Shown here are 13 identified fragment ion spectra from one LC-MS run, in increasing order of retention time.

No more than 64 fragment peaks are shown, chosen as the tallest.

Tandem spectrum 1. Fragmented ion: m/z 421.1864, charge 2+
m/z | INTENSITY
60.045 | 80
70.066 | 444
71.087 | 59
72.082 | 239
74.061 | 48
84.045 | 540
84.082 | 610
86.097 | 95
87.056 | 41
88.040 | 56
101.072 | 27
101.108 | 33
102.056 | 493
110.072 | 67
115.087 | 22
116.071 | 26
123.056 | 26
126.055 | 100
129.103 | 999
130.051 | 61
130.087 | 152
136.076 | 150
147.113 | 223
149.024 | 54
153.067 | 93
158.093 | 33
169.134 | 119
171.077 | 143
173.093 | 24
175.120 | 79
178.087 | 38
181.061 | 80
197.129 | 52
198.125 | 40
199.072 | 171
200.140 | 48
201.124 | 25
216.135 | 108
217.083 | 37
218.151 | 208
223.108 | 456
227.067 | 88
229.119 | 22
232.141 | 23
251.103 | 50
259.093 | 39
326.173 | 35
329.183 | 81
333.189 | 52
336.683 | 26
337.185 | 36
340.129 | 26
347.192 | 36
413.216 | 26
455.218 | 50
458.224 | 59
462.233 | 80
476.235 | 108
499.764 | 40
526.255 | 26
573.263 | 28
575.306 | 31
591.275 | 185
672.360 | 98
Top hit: SYEETGR
P(correct): 99%
Alternatives: nothing close
Molecular formula: C34H52N10O15; Bond coverage: 5 of 6; Organism: Gibberella zeae
Assigned peaks: y1+ (175.120); y2+ (232.141); y3+ (333.189); y4+ (462.233); y5+ (591.275); b2+ (251.103); y1-NH3+ (158.093); y5-H2O+ (573.263); a1+ (60.045); a2+ (223.108); Imm-T (74.061); Imm-E-H2O (84.045); Imm-E (102.056); Imm-Y (136.076)

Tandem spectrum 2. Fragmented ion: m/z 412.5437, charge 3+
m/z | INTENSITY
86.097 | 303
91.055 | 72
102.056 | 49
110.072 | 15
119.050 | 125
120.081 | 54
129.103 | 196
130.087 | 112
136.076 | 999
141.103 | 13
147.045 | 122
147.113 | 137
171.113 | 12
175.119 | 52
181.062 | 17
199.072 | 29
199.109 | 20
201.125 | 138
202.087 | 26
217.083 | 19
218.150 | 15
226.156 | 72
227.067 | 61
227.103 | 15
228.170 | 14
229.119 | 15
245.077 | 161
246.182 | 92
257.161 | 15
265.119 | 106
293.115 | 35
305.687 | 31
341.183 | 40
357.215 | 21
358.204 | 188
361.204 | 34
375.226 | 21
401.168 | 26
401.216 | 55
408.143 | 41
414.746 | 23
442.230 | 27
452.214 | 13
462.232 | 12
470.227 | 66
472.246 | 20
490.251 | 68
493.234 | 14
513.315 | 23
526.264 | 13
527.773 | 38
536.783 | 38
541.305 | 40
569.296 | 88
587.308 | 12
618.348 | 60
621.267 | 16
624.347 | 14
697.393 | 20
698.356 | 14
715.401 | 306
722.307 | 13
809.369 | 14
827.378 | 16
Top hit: YEDIPKDEVK
P(correct): 99%
Alternatives: nothing close
Molecular formula: C55H86N12O20; Bond coverage: 9 of 9; Organism: Gibberella zeae
Assigned peaks: y1+ (147.113); y2+ (246.182); y3+ (375.226); y4+ (490.251); y5+ (618.348); y6+ (715.401); y6++ (358.204); y7++ (414.746); y9++ (536.783); b2+ (293.115); b3+ (408.143); y1-H2O+ (129.103); y1-NH3+ (130.087); y2-H2O+ (228.170); y3-H2O+ (357.215); y4-H2O+ (472.246); y6-H2O+ (697.393); y9-H2O++ (527.773); a2+ (265.119); internal DI-CO (201.125); internal ED-CO (217.083); internal PK (226.156); internal ED-H2O (227.067); internal DI (229.119); internal ED (245.077); internal PKD (341.183); internal PKDE (470.227); internal PKDEV (569.296); Imm-L/I (86.097); Imm-E (102.056); Imm-Y (136.076)

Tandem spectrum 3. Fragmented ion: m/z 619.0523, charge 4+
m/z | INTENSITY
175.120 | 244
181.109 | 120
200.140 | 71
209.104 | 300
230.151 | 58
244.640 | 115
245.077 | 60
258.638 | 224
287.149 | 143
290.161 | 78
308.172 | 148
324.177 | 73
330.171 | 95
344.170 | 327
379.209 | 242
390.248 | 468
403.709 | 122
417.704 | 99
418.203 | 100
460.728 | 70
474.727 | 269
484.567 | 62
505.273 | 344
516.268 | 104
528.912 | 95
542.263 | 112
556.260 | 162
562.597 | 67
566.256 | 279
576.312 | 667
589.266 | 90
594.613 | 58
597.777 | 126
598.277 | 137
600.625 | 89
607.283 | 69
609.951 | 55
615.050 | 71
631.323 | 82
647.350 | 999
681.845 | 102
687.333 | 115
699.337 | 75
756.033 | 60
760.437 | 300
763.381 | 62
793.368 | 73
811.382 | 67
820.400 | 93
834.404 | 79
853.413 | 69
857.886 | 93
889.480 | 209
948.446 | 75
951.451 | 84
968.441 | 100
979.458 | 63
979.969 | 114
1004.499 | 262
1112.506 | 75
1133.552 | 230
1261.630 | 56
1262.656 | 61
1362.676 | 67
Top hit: HAVAHGNFNYTKEDELAADSKR
P(correct): 99%
Alternatives: nothing close
Molecular formula: C106H161N33O36; Bond coverage: 19 of 21; Organism: Gibberella zeae
Assigned peaks: y1+ (175.120); y3+ (390.248); y4+ (505.273); y5+ (576.312); y6+ (647.350); y6++ (324.177); y7+ (760.437); y8+ (889.480); y9+ (1004.499); y10+ (1133.552); y11+ (1261.630); y11++ (631.323); y12+ (1362.676); y12++ (681.845); y13++ (763.381); y14++ (820.400); y17++ (979.458); y19++++ (542.263); b2+ (209.104); b3+ (308.172); b4+ (379.209); b5+ (516.268); b5++ (258.638); b6++ (287.149); b7+ (687.333); b7++ (344.170); b8+ (834.404); b8++ (417.704); b9+ (948.446); b9++ (474.727); b10++ (556.260); b14+++ (528.912); b3-H2O+ (290.161); b11-H2O++ (597.777); a2+ (181.109); internal TK (230.151); internal ED (245.077); b8++ isotope (418.203); b11-H2O++ isotope (598.277)

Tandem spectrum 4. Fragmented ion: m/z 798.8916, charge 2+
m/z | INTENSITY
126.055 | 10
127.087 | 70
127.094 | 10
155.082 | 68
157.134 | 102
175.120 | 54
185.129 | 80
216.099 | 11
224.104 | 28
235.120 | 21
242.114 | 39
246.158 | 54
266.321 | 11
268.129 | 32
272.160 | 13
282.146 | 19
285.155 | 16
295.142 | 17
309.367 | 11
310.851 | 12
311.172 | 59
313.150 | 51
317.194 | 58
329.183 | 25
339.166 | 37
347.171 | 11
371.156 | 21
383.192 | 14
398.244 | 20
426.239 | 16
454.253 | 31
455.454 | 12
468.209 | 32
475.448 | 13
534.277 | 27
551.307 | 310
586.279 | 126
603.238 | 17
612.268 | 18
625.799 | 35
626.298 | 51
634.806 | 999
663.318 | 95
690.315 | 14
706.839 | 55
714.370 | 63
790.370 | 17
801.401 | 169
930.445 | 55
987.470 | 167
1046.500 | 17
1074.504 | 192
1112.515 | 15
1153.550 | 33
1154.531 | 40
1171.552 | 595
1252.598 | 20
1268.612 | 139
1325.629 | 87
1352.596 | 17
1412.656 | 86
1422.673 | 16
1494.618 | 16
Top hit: ALSGPPSGESYPHAAR
P(correct): 99%
Alternatives: nothing close
Molecular formula: C69H105N21O23; Bond coverage: 14 of 15; Organism: Gibberella zeae
Assigned peaks: y1+ (175.120); y2+ (246.158); y3+ (317.194); y4+ (454.253); y5+ (551.307); y6+ (714.370); y7+ (801.401); y8+ (930.445); y9+ (987.470); y10+ (1074.504); y11+ (1171.552); y11++ (586.279); y12+ (1268.612); y12++ (634.806); y13+ (1325.629); y13++ (663.318); y14+ (1412.656); y14++ (706.839); b2+ (185.129); b3+ (272.160); b4+ (329.183); b5+ (426.239); b15+ (1422.673); y5-NH3+ (534.277); y11-H2O+ (1153.550); y11-NH3+ (1154.531); y12-H2O++ (625.799); y12-NH3++ (626.298); b4-H2O+ (311.172); a2+ (157.134); a5+ (398.244); internal GP-CO (127.087); internal GP (155.082); internal SGP-H2O (224.104); internal PH (235.120); internal SGP (242.114); internal PPS (282.146); internal SGPP (339.166); internal PSGE (371.156); internal PPSGE (468.209)

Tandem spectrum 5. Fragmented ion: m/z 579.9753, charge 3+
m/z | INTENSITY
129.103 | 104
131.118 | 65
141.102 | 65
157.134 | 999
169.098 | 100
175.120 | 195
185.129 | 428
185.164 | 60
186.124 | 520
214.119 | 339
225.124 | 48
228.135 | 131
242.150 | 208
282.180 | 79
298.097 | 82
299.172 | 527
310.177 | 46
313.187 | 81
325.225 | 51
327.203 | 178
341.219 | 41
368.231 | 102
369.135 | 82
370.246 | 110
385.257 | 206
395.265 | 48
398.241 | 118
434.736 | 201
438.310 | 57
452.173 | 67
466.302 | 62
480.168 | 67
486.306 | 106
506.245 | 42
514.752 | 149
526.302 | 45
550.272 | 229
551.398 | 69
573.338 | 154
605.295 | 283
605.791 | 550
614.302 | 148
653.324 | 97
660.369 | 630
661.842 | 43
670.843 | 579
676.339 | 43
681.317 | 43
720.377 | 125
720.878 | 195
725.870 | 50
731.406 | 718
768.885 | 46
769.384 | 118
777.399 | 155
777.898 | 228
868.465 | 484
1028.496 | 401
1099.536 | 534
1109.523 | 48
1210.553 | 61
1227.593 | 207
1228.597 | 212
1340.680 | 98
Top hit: ALNVLQAC[Carbamidomethyl]HASSTPLR
P(correct): 99%
Alternatives: nothing close
Molecular formula: C73H124N24O23S; Bond coverage: 13 of 15; Organism: Gibberella zeae
Assigned peaks: y1+ (175.120); y3+ (385.257); y4+ (486.306); y5+ (573.338); y6+ (660.369); y7+ (731.406); y8+ (868.465); y8++ (434.736); y9+ (1028.496); y9++ (514.752); y10+ (1099.536); y10++ (550.272); y11+ (1227.593); y11++ (614.302); y12+ (1340.680); y12++ (670.843); y13++ (720.377); y14++ (777.399); b2+ (185.129); b3+ (299.172); b4+ (398.241); y3-NH3+ (368.231); y11-H2O++ (605.295); y11-NH3++ (605.791); y12-H2O++ (661.842); y14-NH3++ (768.885); a2+ (157.134); a4+ (370.246); internal NV-CO (186.124); internal NV (214.119); internal LN (228.135); internal LQ (242.150); internal C[Carbamidomethyl]H (298.097); internal LQA (313.187); internal LNV (327.203); internal VLQ (341.219); internal AC[Carbamidomethyl]H (369.135); y13++ isotope (720.878); y14++ isotope (777.898); y11+ isotope (1228.597)

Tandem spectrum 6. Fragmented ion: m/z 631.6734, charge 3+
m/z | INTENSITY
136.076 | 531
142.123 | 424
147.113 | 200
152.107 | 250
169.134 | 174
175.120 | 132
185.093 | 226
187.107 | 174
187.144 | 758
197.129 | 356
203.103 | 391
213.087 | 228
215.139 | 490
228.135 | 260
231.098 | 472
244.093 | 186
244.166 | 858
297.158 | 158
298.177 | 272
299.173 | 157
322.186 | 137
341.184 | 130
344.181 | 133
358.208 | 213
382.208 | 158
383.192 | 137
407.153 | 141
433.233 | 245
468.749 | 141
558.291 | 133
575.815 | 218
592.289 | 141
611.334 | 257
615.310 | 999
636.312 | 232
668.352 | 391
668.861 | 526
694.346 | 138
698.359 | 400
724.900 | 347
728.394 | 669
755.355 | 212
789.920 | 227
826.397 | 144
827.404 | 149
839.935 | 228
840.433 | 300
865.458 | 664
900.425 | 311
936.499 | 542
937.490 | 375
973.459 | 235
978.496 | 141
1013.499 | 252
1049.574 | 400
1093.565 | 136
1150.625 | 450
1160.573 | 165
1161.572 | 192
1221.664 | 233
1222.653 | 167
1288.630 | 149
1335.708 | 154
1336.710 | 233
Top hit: LTTELNATLAHLGAENPK
P(correct): 99%
Alternatives: nothing close
Molecular formula: C82H137N23O28; Bond coverage: 14 of 17
Assigned peaks: y1+ (147.113); y2+ (244.166); y3+ (358.208); y5+ (558.291); y6+ (615.310); y7+ (728.394); y8+ (865.458); y8++ (433.233); y9+ (936.499); y9++ (468.749); y10+ (1049.574); y11+ (1150.625); y11++ (575.815); y12+ (1221.664); y12++ (611.334); y13++ (668.352); y14++ (724.900); y16++ (839.935); b2+ (215.139); y3-NH3+ (341.184); b2-H2O+ (197.129); b3-H2O+ (298.177); b8-NH3+ (827.404); a2+ (187.144); internal TT-H2O (185.093); internal TT (203.103); internal TE-H2O (213.087); internal LN (228.135); internal TE (231.098); internal EN (244.093); internal LNA (299.173); internal LAH (322.186); internal TEL (344.181); y16++ isotope (840.433)

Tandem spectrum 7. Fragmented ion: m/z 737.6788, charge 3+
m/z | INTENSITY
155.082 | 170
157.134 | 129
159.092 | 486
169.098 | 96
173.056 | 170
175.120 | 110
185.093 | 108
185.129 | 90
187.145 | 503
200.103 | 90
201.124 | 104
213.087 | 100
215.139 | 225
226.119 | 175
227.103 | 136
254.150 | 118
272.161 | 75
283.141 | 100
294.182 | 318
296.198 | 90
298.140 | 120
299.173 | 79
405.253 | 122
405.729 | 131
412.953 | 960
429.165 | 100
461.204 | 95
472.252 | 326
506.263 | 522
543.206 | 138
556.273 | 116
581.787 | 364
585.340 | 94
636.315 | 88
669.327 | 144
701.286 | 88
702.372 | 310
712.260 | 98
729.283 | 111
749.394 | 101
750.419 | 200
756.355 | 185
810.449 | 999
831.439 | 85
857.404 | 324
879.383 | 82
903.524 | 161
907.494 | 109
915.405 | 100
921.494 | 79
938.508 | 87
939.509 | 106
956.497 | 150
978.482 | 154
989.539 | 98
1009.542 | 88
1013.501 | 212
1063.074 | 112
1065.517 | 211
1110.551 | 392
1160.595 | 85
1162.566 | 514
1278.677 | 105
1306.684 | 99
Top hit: TLGTPSEDNWPGVTSYPDFK
P(correct): 99%
Alternatives: nothing close
Molecular formula: C100H143N23O34; Bond coverage: 10 of 19; Organism: Gibberella zeae
Assigned peaks: y2+ (294.182); y4+ (506.263); y5+ (669.327); y6+ (756.355); y7+ (857.404); y9+ (1013.501); y10+ (1110.551); b2+ (215.139); b3+ (272.161); b9+ (915.405); b3-H2O+ (254.150); a2+ (187.145); internal PSED (429.165); internal PSEDN (543.206); internal PSEDNW (729.283); Imm-W (159.092)
Likely also present: AINPPPLSLPEAAQPQIPAER (3+), giving y1+ (175.120); b2+ (185.129); b3+ (299.173); y4+ (472.252); y5+ (585.340); y7+ (810.449); y8+ (938.508); y9+ (1009.542); y12+ (1306.684)

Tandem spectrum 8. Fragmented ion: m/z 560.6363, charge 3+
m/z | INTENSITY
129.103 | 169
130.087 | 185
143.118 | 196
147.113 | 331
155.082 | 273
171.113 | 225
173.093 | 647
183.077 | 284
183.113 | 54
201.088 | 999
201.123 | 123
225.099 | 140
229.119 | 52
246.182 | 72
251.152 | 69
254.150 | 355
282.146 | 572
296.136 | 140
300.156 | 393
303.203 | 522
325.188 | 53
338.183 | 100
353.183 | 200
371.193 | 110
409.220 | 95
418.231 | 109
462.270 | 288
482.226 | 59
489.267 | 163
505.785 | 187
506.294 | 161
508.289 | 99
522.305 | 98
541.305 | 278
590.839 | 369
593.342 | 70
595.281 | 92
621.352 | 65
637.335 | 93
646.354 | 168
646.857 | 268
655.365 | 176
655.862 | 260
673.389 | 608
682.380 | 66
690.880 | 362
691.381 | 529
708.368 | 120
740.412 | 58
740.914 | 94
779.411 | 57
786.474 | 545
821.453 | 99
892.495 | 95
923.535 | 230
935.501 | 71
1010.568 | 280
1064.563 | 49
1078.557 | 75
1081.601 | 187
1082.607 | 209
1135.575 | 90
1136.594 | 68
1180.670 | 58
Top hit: EAVAEVASHLLAADGVK
P(correct): 99%
Alternatives: nothing close
Molecular formula: C73H122N20O25; Bond coverage: 14 of 16; Organism: Gibberella zeae
Assigned peaks: y1+ (147.113); y2+ (246.182); y3+ (303.203); y4+ (418.231); y5+ (489.267); y7+ (673.389); y8+ (786.474); y9+ (923.535); y9++ (462.270); y10+ (1010.568); y10++ (505.785); y11+ (1081.601); y11++ (541.305); y12+ (1180.670); y12++ (590.839); y13++ (655.365); y14++ (690.880); y15++ (740.412); b2+ (201.088); b3+ (300.156); b4+ (371.193); y1-H2O+ (129.103); y1-NH3+ (130.087); y13-H2O++ (646.354); b2-H2O+ (183.077); b3-H2O+ (282.146); b4-H2O+ (353.183); b5-H2O+ (482.226); a2+ (173.093); internal AV-CO (143.118); internal AV (171.113); internal EV-CO (201.123); internal SH (225.099); internal EV (229.119); internal HL (251.152); internal ASH (296.136); internal SHL (338.183); internal ASHL (409.220); y13++ isotope (655.862); y14++ isotope (691.381); y15++ isotope (740.914); y11+ isotope (1082.607)

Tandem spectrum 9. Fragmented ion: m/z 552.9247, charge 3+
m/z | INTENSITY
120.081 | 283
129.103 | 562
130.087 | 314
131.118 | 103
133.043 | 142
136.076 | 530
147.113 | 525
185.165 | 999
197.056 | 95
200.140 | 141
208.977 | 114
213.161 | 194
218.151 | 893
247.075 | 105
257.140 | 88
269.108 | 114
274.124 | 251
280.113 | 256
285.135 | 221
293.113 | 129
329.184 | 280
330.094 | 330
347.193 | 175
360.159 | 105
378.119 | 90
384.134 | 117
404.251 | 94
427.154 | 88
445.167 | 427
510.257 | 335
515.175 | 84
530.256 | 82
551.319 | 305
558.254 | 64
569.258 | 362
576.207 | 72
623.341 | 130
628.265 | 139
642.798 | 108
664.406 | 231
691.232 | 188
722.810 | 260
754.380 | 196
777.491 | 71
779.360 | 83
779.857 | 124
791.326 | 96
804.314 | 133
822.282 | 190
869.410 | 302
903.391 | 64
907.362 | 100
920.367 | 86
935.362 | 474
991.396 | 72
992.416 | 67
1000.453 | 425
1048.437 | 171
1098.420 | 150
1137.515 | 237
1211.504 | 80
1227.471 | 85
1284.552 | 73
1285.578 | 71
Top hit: VLC[Carbamidomethyl]FHMDMLYEAK
P(correct): 99%
Alternatives: nothing close
Molecular formula: C74H113N17O20S3; Bond coverage: 11 of 12; Organism: Gibberella zeae
Assigned peaks: y1+ (147.113); y2+ (218.151); y3+ (347.193); y4+ (510.257); y5+ (623.341); y6+ (754.380); y7+ (869.410); y8+ (1000.453); y9+ (1137.515); y9++ (569.258); y10++ (642.798); y11++ (722.810); b2+ (213.161); b7+ (903.391); y1-H2O+ (129.103); y1-NH3+ (130.087); y2-H2O+ (200.140); y3-H2O+ (329.184); a2+ (185.165); internal MD (247.075); internal FH-CO (257.140); internal HM (269.108); internal LC[Carbamidomethyl] (274.124); internal FH (285.135); internal YE (293.113); internal DML (360.159); internal MDM (378.119); internal HMD (384.134); internal C[Carbamidomethyl]FH (445.167); internal HMDM (515.175); internal LC[Carbamidomethyl]FH (558.254); internal C[Carbamidomethyl]FHM (576.207); Imm-F (120.081); Imm-C(cam) (133.043); Imm-Y (136.076)

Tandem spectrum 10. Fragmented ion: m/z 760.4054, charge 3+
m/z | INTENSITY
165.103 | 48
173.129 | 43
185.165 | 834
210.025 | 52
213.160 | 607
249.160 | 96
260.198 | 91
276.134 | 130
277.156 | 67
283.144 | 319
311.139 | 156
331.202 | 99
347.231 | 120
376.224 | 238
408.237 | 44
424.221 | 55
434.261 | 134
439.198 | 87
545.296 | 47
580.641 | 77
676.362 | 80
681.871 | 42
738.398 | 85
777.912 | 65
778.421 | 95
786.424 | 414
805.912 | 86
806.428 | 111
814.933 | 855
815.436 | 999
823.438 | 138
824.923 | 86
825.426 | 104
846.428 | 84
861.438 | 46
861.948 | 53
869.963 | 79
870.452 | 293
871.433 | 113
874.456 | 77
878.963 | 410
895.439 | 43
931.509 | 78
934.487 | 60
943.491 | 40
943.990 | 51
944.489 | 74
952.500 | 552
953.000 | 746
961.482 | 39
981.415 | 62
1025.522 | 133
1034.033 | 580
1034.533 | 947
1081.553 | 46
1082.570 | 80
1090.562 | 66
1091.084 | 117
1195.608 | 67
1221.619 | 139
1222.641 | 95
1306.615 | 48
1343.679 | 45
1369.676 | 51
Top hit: VLYFQGPPRPMGIFNQSSIK
P(correct): 99%
Alternatives: nothing close
Molecular formula: C106H163N27O27S; Bond coverage: 12 of 19; Organism: Gibberella zeae
Assigned peaks: y2+ (260.198); y3+ (347.231); y4+ (434.261); y6+ (676.362); y7+ (823.438); y11+ (1221.619); y14++ (786.424); y15++ (814.933); y16++ (878.963); y17++ (952.500); y18++ (1034.033); y19++ (1090.562); b2+ (213.160); b3+ (376.224); y5-NH3+ (545.296); y14-NH3++ (777.912); y15-NH3++ (806.428); y16-H2O++ (869.963); y16-NH3++ (870.452); y17-H2O++ (943.491); y17-NH3++ (943.990); y18-NH3++ (1025.522); a2+ (185.165); internal LY-CO (249.160); internal FQ (276.134); internal LY (277.156); internal YF-CO (283.144); internal YF (311.139); internal GPPR (408.237); internal LYF (424.221); internal YFQ (439.198); y14-NH3++ isotope (778.421); y15++ isotope (815.436); y17-NH3++ isotope (944.489); y17++ isotope (953.000); y18++ isotope (1034.533)

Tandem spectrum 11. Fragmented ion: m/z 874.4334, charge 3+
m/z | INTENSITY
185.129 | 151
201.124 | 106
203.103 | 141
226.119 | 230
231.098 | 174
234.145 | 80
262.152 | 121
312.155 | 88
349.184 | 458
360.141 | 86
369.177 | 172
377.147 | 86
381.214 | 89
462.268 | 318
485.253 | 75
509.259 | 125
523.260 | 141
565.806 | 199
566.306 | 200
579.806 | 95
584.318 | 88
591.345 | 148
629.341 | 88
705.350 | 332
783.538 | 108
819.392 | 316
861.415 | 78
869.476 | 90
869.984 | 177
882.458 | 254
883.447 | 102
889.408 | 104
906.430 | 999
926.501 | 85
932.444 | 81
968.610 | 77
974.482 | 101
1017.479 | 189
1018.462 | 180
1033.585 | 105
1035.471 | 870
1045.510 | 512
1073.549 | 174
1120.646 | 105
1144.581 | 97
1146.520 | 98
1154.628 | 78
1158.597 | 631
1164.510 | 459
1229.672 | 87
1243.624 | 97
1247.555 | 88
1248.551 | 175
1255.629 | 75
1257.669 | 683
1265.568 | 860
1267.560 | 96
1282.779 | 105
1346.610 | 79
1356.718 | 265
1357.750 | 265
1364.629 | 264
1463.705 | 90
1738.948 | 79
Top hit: LAFNDIAHYLVVTEESNNELSSR
P(correct): 99%
Alternatives: nothing close
Molecular formula: C114H177N31O40; Bond coverage: 15 of 22; Organism: Gibberella zeae
Assigned peaks: y2+ (262.152); y3+ (349.184); y4+ (462.268); y6+ (705.350); y7+ (819.392); y8+ (906.430); y9+ (1035.471); y10+ (1164.510); y11+ (1265.568); y12+ (1364.629); y13+ (1463.705); y17++ (974.482); b2+ (185.129); b8+ (882.458); b9+ (1045.510); b9++ (523.260); b10+ (1158.597); b10++ (579.806); b11+ (1257.669); b11++ (629.341); b12+ (1356.718); y8-NH3+ (889.408); y9-H2O+ (1017.479); y9-NH3+ (1018.462); y10-H2O+ (1146.520); y11-H2O+ (1247.555); y11-NH3+ (1248.551); y12-H2O+ (1346.610); y15-H2O++ (861.415); a11+ (1229.672); internal VT (201.124); internal TE-CO (203.103); internal TE (231.098); internal TEE (360.141); internal FND (377.147); internal IAHY (485.253)

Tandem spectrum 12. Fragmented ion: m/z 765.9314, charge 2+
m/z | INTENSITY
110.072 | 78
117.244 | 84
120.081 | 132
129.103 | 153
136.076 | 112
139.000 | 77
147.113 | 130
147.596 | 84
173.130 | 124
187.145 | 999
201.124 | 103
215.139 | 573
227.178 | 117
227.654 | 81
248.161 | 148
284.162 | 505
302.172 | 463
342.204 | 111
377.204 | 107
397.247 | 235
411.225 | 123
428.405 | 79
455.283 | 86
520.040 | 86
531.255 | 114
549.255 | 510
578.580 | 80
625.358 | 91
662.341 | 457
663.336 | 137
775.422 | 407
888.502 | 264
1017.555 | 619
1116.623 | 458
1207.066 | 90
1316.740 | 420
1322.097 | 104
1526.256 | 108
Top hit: TLSLVEILLGDETK
P(correct): 99%
Alternatives: nothing close
Molecular formula: C68H119N15O24; Bond coverage: 11 of 13; Organism: Gibberella zeae
Assigned peaks: y1+ (147.113); y2+ (248.161); y3+ (377.204); y5+ (549.255); y6+ (662.341); y7+ (775.422); y8+ (888.502); y9+ (1017.555); y10+ (1116.623); y12+ (1316.740); b2+ (215.139); b3+ (302.172); y1-H2O+ (129.103); b3-H2O+ (284.162); b4-H2O+ (397.247); b6-H2O+ (625.358); a2+ (187.145); internal LS-CO (173.130); internal LS (201.124); internal IL (227.178); internal LVE (342.204)

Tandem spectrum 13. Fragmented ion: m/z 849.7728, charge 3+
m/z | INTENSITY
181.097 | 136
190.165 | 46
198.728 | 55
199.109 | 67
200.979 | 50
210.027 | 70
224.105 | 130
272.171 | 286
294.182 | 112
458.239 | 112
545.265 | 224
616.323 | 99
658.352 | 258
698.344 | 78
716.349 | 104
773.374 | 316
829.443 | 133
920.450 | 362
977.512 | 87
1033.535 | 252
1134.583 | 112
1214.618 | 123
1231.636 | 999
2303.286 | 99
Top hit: TGILDTDIFGPSVPTLFDLSGEPR
P(correct): 90%
Alternatives: nothing close
Molecular formula: C115H179N27O38; Bond coverage: 11 of 23
Assigned peaks: y2+ (272.171); y4+ (458.239); y5+ (545.265); y6+ (658.352); y7+ (773.374); y8+ (920.450); y10+ (1134.583); y11+ (1231.636); y11++ (616.323); b7+ (716.349); b8+ (829.443); b10+ (1033.535); y11-NH3+ (1214.618); b7-H2O+ (698.344); internal PT-H2O (181.097); internal PT (199.109)

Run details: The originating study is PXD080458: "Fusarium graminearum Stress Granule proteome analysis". Sample species: Fusarium graminearum. Conditions of this sample: extract: stress granule-enriched fraction. Proteins were subjected to digestion with trypsin. Instrument = Q Exactive.